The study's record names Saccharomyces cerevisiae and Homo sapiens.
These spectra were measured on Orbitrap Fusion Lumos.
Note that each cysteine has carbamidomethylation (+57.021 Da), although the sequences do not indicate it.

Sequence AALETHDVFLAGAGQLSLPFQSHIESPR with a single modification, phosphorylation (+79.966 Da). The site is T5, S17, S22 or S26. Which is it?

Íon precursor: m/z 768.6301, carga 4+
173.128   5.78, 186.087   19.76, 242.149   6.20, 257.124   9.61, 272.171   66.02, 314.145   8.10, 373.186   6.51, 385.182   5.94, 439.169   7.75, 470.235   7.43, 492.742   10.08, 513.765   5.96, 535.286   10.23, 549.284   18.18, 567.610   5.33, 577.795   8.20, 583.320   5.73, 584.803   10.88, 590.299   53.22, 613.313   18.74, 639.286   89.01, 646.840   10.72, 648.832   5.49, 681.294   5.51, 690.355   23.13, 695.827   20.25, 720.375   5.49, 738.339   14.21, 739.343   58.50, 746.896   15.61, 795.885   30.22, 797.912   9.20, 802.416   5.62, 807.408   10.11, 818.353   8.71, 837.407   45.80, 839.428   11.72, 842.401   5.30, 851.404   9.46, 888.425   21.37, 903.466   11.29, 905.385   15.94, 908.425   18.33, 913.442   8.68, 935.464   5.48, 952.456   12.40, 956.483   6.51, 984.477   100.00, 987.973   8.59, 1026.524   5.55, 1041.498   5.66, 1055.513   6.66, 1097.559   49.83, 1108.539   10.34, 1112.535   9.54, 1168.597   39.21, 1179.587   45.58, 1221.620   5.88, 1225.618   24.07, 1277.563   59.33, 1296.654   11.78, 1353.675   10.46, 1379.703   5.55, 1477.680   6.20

So it is S26: AALETHDVFLAGAGQLSLPFQSHIES[+79.9663]PR. For y3+ at 439.169, y5+ at 681.294 and y6+ at 818.353, S26 gives a match and placement on S22 gives none. The site that agrees with y10++ at 639.286, y11++ at 695.827 and y10+ at 1277.563 is S26 and not S17. Compatible with y10++ at 639.286, b9+ at 984.477 and y10+ at 1277.563: S26. Not compatible: T5.

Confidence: 99%
Matched peaks: 272.171 (y2+) | 439.169 (y3+) | 681.294 (y5+) | 818.353 (y6+) | 905.385 (y7+) | 1277.563 (y10+) | 639.286 (y10++) | 695.827 (y11++) | 1477.680 (y12+) | 739.343 (y12++) | 795.885 (y13++) | 888.425 (y15++) | 952.456 (y17++) | 987.973 (y18++) | 738.339 (b7+) | 837.407 (b8+) | 984.477 (b9+) | 492.742 (b9++) | 1097.559 (b10+) | 549.284 (b10++) | 1168.597 (b11+) | 584.803 (b11++) | 1225.618 (b12+) | 613.313 (b12++) | 1296.654 (b13+) | 648.832 (b13++) | 1353.675 (b14+) | 797.912 (b16++) | 470.235 (y4-H3PO4+) | 583.320 (y5-H3PO4+) | 720.375 (y6-H3PO4+) | 807.408 (y7-H3PO4+) | 935.464 (y8-H3PO4+) | 1179.587 (y10-H3PO4+) | 590.299 (y10-H3PO4++) | 646.840 (y11-H3PO4++) | 1379.703 (y12-H3PO4+) | 690.355 (y12-H3PO4++) | 746.896 (y13-H3PO4++) | 851.404 (y14-NH3++) | 903.466 (y17-H3PO4++) | 956.483 (a9+) | 186.087 (int. GQ) | 242.149 (int. QL) | 257.124 (int. AGQ) | 314.145 (int. GAGQ) | 373.186 (int. PFQ)